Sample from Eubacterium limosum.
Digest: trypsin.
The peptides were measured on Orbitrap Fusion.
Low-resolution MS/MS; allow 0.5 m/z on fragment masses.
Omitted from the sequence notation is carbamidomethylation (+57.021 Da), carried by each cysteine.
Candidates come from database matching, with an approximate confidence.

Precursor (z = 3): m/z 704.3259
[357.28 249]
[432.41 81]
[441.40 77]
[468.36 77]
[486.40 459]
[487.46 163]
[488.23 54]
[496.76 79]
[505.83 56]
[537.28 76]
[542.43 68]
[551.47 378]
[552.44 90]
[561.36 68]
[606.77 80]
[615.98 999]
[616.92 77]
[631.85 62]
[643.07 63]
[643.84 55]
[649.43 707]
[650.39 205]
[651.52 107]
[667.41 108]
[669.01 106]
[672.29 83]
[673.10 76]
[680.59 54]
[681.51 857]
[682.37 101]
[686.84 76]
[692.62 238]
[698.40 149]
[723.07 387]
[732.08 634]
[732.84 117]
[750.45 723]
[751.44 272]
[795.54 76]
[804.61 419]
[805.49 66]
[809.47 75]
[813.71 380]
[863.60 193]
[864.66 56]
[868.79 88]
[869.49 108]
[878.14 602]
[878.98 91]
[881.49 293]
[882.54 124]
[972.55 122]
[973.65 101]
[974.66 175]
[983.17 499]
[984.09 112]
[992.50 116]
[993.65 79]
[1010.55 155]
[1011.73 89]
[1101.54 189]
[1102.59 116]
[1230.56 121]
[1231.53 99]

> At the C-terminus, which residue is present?
K (lysine).

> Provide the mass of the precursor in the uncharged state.
Neutral mass: 2109.956 Da; formula: (m/z − 1.00728) × 3.

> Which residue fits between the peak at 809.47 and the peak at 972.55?
The spacing comes out at 163.08. That corresponds to tyrosine (Y), residue mass 163.06.

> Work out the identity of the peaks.
- 357.28: y3
- 486.40: y4
- 649.43: y5
- 750.45: y6
- 881.49: y7
- 441.40: y7^2
- 1010.55: y8
- 505.83: y8^2
- 809.47: b8
- 972.55: b9
- 1101.54: b10
- 551.47: b10^2
- 1230.56: b11
- 615.98: b11^2
- 681.51: b12^2
- 732.08: b13^2
- 813.71: b14^2
- 878.14: b15^2
- 983.17: b17^2
- 468.36: y4-H2O
- 992.50: y8-H2O
- 542.43: b10-H2O^2
- 606.77: b11-H2O^2
- 672.29: b12-H2O^2
- 723.07: b13-H2O^2
- 804.61: b14-H2O^2
- 698.40: precursor-H2O^3
- 487.46: y4 13C
- 650.39: y5 13C
- 751.44: y6 13C
- 882.54: y7 13C
- 993.65: y8-H2O 13C
- 1011.73: y8 13C
- 1102.59: b10 13C
- 1231.53: b11 13C

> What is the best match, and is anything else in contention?
VAGHLTDDYEEMTYEPLK 0.99

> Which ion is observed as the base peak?
The identity of the m/z 615.98 peak is b11^2: the first 11 residues (VAGHLTDDYEE), charge 2+.

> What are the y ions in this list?
y3, y4, y5, y6, y7 and y8.

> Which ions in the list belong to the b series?
b8, b9, b10, b11, b12, b13, b14, b15 and b17.